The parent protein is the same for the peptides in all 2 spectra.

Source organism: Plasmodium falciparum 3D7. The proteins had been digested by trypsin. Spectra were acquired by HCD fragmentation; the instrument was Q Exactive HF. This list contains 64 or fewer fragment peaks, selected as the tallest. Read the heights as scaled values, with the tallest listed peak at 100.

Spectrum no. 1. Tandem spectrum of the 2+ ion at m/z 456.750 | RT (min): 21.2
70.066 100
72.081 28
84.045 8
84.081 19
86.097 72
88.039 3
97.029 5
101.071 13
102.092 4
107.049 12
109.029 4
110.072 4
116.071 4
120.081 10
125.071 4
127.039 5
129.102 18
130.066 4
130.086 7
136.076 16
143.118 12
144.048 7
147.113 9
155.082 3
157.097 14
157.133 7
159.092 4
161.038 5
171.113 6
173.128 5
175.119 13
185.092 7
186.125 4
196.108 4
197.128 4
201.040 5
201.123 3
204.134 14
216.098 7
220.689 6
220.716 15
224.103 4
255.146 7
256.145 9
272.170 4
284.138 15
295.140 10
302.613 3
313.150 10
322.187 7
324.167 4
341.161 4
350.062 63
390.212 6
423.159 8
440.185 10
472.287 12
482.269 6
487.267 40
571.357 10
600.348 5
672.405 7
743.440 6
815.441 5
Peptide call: PSQIPWGK
Certainty: 99%
Next best: n/a
Peak assignments: 70.066 is imm(P), 84.045 is imm(Q-NH3), 84.081 is imm(K-NH3), 86.097 is imm(L/I), 101.071 is imm(Q), 129.102 is y1-H2O, 130.086 is y1-NH3, 147.113 is y1, 157.097 is a2, 159.092 is imm(W), 185.092 is b2, 186.125 is y2-H2O, 204.134 is y2, 216.098 is int SQ, 256.145 is int PW-CO, 284.138 is int PW, 295.140 is b3-H2O, 313.150 is b3, 341.161 is int PWG, 390.212 is y3, 487.267 is y4, 600.348 is y5, 815.441 is y7

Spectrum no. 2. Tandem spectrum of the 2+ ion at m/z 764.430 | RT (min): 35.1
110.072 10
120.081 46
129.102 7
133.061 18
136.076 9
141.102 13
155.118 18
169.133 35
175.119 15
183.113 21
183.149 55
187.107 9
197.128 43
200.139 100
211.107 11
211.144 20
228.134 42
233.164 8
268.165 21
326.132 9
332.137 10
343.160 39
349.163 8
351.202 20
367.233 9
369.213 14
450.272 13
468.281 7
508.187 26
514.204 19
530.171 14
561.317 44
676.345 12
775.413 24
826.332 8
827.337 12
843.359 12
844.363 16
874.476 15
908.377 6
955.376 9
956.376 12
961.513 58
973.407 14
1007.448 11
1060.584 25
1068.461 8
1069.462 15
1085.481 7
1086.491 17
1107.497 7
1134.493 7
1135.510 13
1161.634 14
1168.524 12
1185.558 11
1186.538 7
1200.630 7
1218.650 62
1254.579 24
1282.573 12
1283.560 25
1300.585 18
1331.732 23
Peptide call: VPIGTVSVVDLVC(+71.04)R
Certainty: 90%
Next best: n/a
Peak assignments: 169.133 is a2, 175.119 is y1, 197.128 is b2, 268.165 is int PIG, 332.137 is y2-NH3, 349.163 is y2, 367.233 is b4, 369.213 is int PIGT, 450.272 is b5-H2O, 468.281 is b5, 561.317 is y4, 676.345 is y5, 775.413 is y6, 874.476 is y7, 961.513 is y8, 1060.584 is y9, 1161.634 is y10, 1200.630 is y11-H2O, 1218.650 is y11, 1331.732 is y12

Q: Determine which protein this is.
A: Glyceraldehyde-3-phosphate dehydrogenase (PF3D7_1462800, Q8IKK7).

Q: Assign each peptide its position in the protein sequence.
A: PSQIPWGK (82-89), VPIGTVSVVDLVCR (238-251).

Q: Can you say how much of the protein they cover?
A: That is 22 of 337 residues, so 7%.